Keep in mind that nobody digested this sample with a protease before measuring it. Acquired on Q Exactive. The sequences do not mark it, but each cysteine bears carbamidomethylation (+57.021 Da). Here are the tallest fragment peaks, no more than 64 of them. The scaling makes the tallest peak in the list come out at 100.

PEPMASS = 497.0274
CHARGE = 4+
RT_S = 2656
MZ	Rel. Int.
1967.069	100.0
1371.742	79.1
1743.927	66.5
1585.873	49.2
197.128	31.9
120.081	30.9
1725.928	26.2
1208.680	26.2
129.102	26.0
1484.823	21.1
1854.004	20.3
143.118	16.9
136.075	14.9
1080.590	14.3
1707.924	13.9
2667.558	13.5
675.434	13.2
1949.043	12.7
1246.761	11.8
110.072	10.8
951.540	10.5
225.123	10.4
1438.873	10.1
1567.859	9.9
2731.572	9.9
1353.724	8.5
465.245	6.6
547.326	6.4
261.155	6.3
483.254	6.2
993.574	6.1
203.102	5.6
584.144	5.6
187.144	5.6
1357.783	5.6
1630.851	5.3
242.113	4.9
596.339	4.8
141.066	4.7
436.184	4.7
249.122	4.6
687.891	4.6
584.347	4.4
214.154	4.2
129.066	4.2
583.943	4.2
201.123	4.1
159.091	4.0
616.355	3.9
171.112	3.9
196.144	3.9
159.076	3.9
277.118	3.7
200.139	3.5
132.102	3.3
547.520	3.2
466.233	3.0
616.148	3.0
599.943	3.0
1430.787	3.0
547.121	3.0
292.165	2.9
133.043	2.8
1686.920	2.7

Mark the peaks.
132.102 y_1 +L; 675.434 y_5; 951.540 y_7 +FE; 1080.590 y_8 +E; 1208.680 y_9 +K; 1371.742 y_10 +Y; 1484.823 y_11 +I; 1585.873 y_12 +T; 1686.920 y_13 +T; 1743.927 y_14 +G; 1854.004 b_15; 1353.724 y_10-H2O; 1567.859 y_12-H2O; 1725.928 y_14-H2O; 225.123 b_2-NH3; 483.254 b_5-H2O; 596.339 b_6-H2O; 214.154 a_2; 141.066 internal-GT-H2O; 143.118 internal-LG-CO; 159.076 internal-GT; 171.112 internal-LG; 203.102 internal-TT; 249.122 internal-EF-CO; 277.118 internal-EF; 292.165 internal-YK; 120.081 immonium F; 136.075 immonium Y

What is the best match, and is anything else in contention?
QLGTTIYKEFEKRKML - 0.99

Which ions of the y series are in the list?
y1, y5, y7, y8, y9, y10, y11, y12, y13 and y14.

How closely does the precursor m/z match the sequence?
Calc. m/z 497.0277, error -0.5 ppm.

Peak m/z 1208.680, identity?
It is y_9 at m/z 1208.680: the last 9 residues (KEFEKRKML), charge 1+.